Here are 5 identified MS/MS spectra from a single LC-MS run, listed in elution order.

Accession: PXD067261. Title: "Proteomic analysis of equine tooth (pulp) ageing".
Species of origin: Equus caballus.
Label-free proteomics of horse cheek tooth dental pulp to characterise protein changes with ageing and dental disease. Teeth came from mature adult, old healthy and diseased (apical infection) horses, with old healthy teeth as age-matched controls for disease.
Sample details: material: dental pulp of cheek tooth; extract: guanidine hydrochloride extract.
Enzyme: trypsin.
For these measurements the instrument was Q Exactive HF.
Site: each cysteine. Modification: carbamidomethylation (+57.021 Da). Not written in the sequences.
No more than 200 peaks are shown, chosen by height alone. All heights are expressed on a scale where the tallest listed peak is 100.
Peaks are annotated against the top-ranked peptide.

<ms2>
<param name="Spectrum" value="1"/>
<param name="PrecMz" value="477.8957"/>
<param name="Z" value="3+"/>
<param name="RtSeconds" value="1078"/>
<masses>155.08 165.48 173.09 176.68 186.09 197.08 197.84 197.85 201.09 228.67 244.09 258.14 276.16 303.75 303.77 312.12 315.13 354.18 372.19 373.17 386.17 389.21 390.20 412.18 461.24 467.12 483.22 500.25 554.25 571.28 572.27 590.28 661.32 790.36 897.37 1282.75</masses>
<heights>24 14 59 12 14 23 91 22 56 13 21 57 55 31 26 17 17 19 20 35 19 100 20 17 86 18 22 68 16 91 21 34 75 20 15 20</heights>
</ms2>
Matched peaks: 276.16 -> y2, 390.20 -> y3, 461.24 -> y4, 590.28 -> y5, 661.32 -> y6, 790.36 -> y7, 372.19 -> b4, 500.25 -> b5, 571.28 -> b6, 258.14 -> y2-H2O, 373.17 -> y3-NH3, 572.27 -> y5-H2O, 354.18 -> b4-H2O, 483.22 -> b5-NH3, 554.25 -> b6-NH3, 173.09 -> int AE-CO, 186.09 -> int AN, 201.09 -> int AE, 244.09 -> int NE, 315.13 -> int DAQ, 386.17 -> int DAQA
Match: KGDAQAAEAEANEK (near certain, 99%)
Elemental formula: C57H94N18O25
Order taken from the database: K1-A4, E13-K14

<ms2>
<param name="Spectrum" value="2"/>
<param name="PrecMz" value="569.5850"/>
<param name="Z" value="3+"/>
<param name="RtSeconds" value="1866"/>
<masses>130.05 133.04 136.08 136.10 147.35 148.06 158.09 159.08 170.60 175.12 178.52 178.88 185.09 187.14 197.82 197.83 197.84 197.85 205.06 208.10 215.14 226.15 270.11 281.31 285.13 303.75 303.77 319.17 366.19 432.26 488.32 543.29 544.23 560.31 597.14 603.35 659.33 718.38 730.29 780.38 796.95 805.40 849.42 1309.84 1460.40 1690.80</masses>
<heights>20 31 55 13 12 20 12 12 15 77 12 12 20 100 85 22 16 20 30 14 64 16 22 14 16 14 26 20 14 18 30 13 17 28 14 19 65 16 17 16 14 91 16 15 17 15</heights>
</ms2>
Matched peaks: 175.12 -> y1, 319.17 -> y3, 432.26 -> y4, 560.31 -> y5, 285.13 -> b2, 544.23 -> b4, 730.29 -> b6, 158.09 -> y1-NH3, 543.29 -> y5-NH3, 366.19 -> b3-H2O, 133.04 -> Imm-C(cam)
Match: HFVCEGCEQQLSGR (near certain, 99%)
Elemental formula: C69H107N23O24S2
Order taken from the database: H1-F2, V3-C4, E5-G6, C7-Q9, S12-G13
Apparently also in the isolation window: M(ox)GESDDSILR [z=2] - 205.06 -> b2, 488.32 -> y4, 603.35 -> y5, 718.38 -> y6, 805.40 -> y7

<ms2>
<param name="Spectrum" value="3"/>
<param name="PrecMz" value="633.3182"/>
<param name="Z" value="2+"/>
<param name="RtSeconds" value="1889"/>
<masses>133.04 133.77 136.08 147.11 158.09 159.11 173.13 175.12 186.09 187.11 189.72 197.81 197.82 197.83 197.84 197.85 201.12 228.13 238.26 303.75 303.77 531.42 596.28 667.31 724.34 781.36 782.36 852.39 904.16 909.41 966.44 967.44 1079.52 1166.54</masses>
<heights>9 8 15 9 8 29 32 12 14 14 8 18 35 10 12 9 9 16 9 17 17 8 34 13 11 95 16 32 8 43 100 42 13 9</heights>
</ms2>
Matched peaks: 175.12 -> y1, 596.28 -> y6, 667.31 -> y7, 724.34 -> y8, 781.36 -> y9, 852.39 -> y10, 909.41 -> y11, 966.44 -> y12, 1079.52 -> y13, 187.11 -> b2, 158.09 -> y1-NH3, 159.11 -> a2, 173.13 -> int SL-CO, 186.09 -> int GGA, 201.12 -> int SL, 228.13 -> int LGG, 136.08 -> Imm-Y, 782.36 -> y9 iso1, 967.44 -> y12 iso1
Match: VSLGGAGGAGGYGSR (near certain, 99%)
Elemental formula: C52H84N18O19
Order taken from the database: V1-S2, G10-S14

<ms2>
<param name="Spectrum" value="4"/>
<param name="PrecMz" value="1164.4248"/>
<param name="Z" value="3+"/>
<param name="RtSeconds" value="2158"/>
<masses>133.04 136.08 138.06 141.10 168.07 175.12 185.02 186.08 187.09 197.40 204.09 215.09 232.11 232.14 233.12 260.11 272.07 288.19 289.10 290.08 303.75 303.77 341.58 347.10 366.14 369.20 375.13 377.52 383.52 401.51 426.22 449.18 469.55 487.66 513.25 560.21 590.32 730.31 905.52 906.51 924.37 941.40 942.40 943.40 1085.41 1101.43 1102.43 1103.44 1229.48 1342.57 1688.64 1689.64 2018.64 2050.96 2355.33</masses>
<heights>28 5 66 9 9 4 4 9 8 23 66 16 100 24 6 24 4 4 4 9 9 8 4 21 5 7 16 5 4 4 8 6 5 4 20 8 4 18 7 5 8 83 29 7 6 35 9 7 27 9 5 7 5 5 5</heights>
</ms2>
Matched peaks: 175.12 -> y1, 232.14 -> y2, 369.20 -> y3, 426.22 -> y4, 513.25 -> y5, 730.31 -> y7, 941.40 -> y9, 1101.43 -> y10, 1229.48 -> y11, 1342.57 -> y12, 260.11 -> b2, 375.13 -> b3, 560.21 -> b5, 924.37 -> y9-NH3, 133.04 -> a1, 232.11 -> a2, 272.07 -> int CE-H2O, 289.10 -> int QC, 290.08 -> int CE, 347.10 -> int ADC, 136.08 -> Imm-Y, 233.12 -> a2 iso1, 942.40 -> y9 iso1, 1102.43 -> y10 iso1, 1103.44 -> y10 iso2
Match: CVDGQCECDDGYTGADCGELQCPNGCSGHGR (very likely, 90%)
Elemental formula: C131H199N45O56S6
Order taken from the database: C1-V2, G4-Q5, C6-E19, P23-N24, G25-C26

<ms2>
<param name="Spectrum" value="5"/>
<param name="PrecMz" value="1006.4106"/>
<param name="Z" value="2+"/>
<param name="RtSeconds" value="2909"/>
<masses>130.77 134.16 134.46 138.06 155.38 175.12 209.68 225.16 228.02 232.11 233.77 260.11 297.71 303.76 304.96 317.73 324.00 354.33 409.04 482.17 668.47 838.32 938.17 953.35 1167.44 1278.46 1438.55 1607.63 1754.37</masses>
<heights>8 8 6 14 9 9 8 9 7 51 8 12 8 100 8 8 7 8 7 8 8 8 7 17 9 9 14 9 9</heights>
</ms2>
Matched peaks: 175.12 -> y1, 838.32 -> y6, 953.35 -> y7, 1167.44 -> y9, 1438.55 -> y12, 260.11 -> b2, 232.11 -> a2
Match: CVSNIGDVVDDEECNMR (very likely, 90%)
Elemental formula: C77H126N24O33S3
Order taken from the database: C1-V2, S3-I5, G6-V8, V9-D10, E12-M16